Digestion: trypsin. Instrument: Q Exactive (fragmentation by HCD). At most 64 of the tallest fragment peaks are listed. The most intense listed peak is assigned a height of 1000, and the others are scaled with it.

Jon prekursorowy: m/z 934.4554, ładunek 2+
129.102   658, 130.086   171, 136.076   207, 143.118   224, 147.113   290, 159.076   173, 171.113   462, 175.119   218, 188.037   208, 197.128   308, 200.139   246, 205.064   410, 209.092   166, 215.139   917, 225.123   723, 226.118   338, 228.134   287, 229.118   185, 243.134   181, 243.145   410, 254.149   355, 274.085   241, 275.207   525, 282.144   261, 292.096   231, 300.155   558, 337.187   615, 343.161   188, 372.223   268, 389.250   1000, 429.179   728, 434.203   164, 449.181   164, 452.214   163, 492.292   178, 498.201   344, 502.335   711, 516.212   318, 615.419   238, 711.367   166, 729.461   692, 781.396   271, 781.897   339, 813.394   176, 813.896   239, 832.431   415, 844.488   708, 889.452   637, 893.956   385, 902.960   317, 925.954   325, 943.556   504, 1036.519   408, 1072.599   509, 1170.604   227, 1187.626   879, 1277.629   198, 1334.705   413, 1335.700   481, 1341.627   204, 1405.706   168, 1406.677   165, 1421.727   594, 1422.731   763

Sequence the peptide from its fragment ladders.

Precursor m/z 934.4554, charge 2+, neutral mass 1866.896 Da.

With water plus a proton (19.018) as the starting point, the y ladder from the C-terminus reads:
y1 147.113: +128.095 = K
y2 275.207: +128.094 = K
y3 389.250: +114.043 = N
y4 502.335: +113.085 = L/I
y5 615.419: +113.084 = L/I
y6 729.461: +114.042 = N
y7 844.488: +115.027 = D
y8 943.556: +99.068 = V
y9 1072.599: +129.043 = E
y10 1187.626: +115.027 = D
y11 1334.705: +147.079 = F
y12 1421.727: +87.022 = S
From the end of the y ladder to the whole peptide (MH+): 446.18 = a gap (residues unknown)

Starting from a proton (1.007), the b series reads from the N-terminus:
b2 243.134: +242.127 = a gap that may be E + L/I, or K + N (this step gives no order)
b3 300.155: +57.021 = G

From b 300.155, y 1421.727 and the neutral mass: 147.03 = M(+15.99)

That gives [242.127]GM[Oxidation]SFDEVDNLLNKK; these steps do not settle the rest. Leu and Ile weigh the same, so both are written L.

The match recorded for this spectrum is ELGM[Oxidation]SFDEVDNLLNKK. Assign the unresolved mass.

242.127: EL, 242.127 by calculation
Calculated mass 1866.903 Da; observed 1866.896 Da.

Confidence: 0.99
Assignments:
129.102,y1-H2O
130.086,y1-NH3
147.113,y1
200.139,internal-NL-CO
205.064,internal-GM[Oxidation]
215.139,a2
225.123,b2-H2O
228.134,internal-NL
229.118,internal-EV
243.134,b2
243.145,internal-NK
274.085,internal-GM[Oxidation]S-H2O
275.207,y2
282.144,b3-H2O
292.096,internal-GM[Oxidation]S
300.155,b3
343.161,internal-DNL
372.223,y3-NH3
389.250,y3
429.179,b4-H2O
502.335,y4
516.212,b5-H2O
615.419,y5
711.367,y12 2+
729.461,y6
781.396,y14-CH4SO 2+
781.897,y14-CH4SO 2+ isotope
813.394,y14 2+
813.896,y14 2+ isotope
844.488,y7
943.556,y8
1072.599,y9
1170.604,y10-NH3
1187.626,y10
1334.705,y11
1335.700,y11 isotope
1421.727,y12
1422.731,y12 isotope
Probable co-eluting peptide: VAVEEGTM[Oxidation]FGPGGEGFLR, charge 2, m/z 934.95; its peaks: b2 171.113, y1 175.119, y4 492.292, y8 832.431, y9 889.452, y10 1036.519, y13 1341.627